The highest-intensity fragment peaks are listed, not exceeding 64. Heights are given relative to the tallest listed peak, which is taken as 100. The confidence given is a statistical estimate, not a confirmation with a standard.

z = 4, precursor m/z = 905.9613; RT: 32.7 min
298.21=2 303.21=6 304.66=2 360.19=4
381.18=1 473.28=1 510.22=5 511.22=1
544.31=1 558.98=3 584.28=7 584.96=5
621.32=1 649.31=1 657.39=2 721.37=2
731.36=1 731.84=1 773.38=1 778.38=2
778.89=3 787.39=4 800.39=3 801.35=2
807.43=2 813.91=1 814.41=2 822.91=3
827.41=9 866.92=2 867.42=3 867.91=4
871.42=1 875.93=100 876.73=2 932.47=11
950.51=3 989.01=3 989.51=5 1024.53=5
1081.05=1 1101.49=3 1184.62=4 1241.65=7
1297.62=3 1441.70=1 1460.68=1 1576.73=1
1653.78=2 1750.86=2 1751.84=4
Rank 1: ATKSPEEGAETPVYLALLPPDAEGPHGQFVSEKR
Match probability: 90%
PTMs: none | Molecular formula: C161H250N42O53 | Theoretical neutral mass: 3619.8158 Da | Error: +0.1 ppm | Share of listed intensity explained: 88% | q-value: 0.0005 | Taxon: Homo sapiens | Observed mass: 3619.816 Da
Matched peaks:
298.21=2[internal-LAL] 303.21=6[y2] 304.66=2[n/a] 360.19=4[internal-PVY]
381.18=1[internal-PPDA] 473.28=1[n/a] 510.22=5[internal-PPDAE] 511.22=1[n/a]
544.31=1[internal-PVYLA] 558.98=3[n/a] 584.28=7[y16+++] 584.96=5[n/a]
621.32=1[y11++] 649.31=1[b13++] 657.39=2[internal-PVYLAL] 721.37=2[y13++]
731.36=1[n/a] 731.84=1[n/a] 773.38=1[n/a] 778.38=2[b15-H2O++]
778.89=3[y14++] 787.39=4[b15++] 800.39=3[b8] 801.35=2[n/a]
807.43=2[n/a] 813.91=1[b16-H2O++] 814.41=2[b16-NH3++] 822.91=3[b16++]
827.41=9[y15++] 866.92=2[y16-H2O++] 867.42=3[y16-NH3++] 867.91=4[n/a]
871.42=1[b9] 875.93=100[y16++] 876.73=2[n/a] 932.47=11[y17++]
950.51=3[y8] 989.01=3[y18++] 989.51=5[y18++ isotope] 1024.53=5[y19++]
1081.05=1[y20++] 1101.49=3[b11] 1184.62=4[y10] 1241.65=7[y11]
1297.62=3[b13] 1441.70=1[y13] 1460.68=1[b14] 1576.73=1[n/a]
1653.78=2[y15] 1750.86=2[y16] 1751.84=4[n/a]

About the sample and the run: The sample was taken from Homo sapiens. The study seeks substrates of the prolyl hydroxylase EglN2 in triple negative breast cancer by trapping enzyme-substrate complexes with DMOG (plus hypoxia) treatment. GST-control or GST-EglN2 pull-downs from HIF-1α-depleted breast cancer cells, under normoxia or hypoxia + DMOG, were analysed by LC-MS/MS to find binding partners. Conditions of this sample: material: cell lysate GST pull-down; extract: GST affinity purification, tryptic peptides. The peptides come from proteins digested with trypsin. Spectra from Q Exactive, fragmentation method HCD.